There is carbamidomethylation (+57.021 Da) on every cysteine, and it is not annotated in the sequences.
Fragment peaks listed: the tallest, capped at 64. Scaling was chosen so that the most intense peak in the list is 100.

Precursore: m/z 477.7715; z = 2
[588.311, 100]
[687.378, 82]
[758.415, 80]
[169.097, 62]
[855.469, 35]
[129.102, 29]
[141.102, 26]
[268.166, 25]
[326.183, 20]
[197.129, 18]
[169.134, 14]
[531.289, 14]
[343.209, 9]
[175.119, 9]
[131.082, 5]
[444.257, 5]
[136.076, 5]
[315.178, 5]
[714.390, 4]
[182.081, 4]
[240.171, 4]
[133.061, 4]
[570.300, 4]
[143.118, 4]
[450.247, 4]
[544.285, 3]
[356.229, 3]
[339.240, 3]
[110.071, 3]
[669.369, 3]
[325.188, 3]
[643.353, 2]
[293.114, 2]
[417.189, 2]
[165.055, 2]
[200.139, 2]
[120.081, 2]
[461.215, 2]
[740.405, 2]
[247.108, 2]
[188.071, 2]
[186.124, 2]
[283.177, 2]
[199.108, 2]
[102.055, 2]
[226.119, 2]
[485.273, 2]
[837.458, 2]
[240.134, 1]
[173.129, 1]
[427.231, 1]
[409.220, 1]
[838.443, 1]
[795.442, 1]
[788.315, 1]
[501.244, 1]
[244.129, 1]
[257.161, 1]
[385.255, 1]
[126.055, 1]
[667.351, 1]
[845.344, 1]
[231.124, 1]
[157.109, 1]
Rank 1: VPAVGSTPAR
Conf.: 0.99
Alternatives: none close
PTMs: none
Molecular formula: C41H71N13O13
Calculated mass: 953.5294 Da
From protein: Eukaryotic translation initiation factor 2A (eif-2A, Q19052)
Position in protein: 193-202
Measured neutral mass: 953.528 Da
Specificity: one end was not made by the enzyme
Order not fixed by the main ion series: P8-A9
Assigned peaks:
[588.311, 100] y6
[687.378, 82] y7
[758.415, 80] y8
[169.097, 62] internal PA
[855.469, 35] y9
[129.102, 29] ?
[141.102, 26] internal PA-CO
[268.166, 25] b3
[326.183, 20] y3-NH3
[197.129, 18] b2
[169.134, 14] a2
[531.289, 14] y5
[343.209, 9] y3
[175.119, 9] y1
[131.082, 5] ?
[444.257, 5] y4
[136.076, 5] ?
[315.178, 5] ?
[714.390, 4] ?
[182.081, 4] ?
[240.171, 4] a3
[133.061, 4] ?
[570.300, 4] y6-H2O
[143.118, 4] ?
[450.247, 4] ?
[544.285, 3] ?
[356.229, 3] ?
[339.240, 3] ?
[110.071, 3] ?
[669.369, 3] y7-H2O
[325.188, 3] internal PAVG
[643.353, 2] ?
[293.114, 2] ?
[417.189, 2] ?
[165.055, 2] ?
[200.139, 2] ?
[120.081, 2] ?
[461.215, 2] ?
[740.405, 2] y8-H2O
[247.108, 2] ?
[188.071, 2] ?
[186.124, 2] ?
[283.177, 2] ?
[199.108, 2] internal TP
[102.055, 2] ?
[226.119, 2] internal VGS-H2O
[485.273, 2] ?
[837.458, 2] y9-H2O
[240.134, 1] ?
[173.129, 1] ?
[427.231, 1] y4-NH3
[409.220, 1] ?
[838.443, 1] y9-NH3
[795.442, 1] ?
[788.315, 1] ?
[501.244, 1] ?
[244.129, 1] internal VGS
[257.161, 1] ?
[385.255, 1] ?
[126.055, 1] ?
[667.351, 1] ?
[845.344, 1] ?
[231.124, 1] ?
[157.109, 1] y1-H2O

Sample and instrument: Sample source (organism): Caenorhabditis elegans. Sample details: strain: syp-4::ha(ie29); gfp::cosa-1(meIs8); genotype: HA-tagged SYP-4, GFP-tagged COSA-1; material: meiotic nuclei from germline; time: young adult (48 hours after L1); medium: peptone-enriched nematode growth medium with E. coli OP50; treatment: bait: anti-HA antibody (SYP-4::HA); extract: anti-HA immunoprecipitation, in-gel digestion. Proteins were subjected to digestion with chymotrypsin.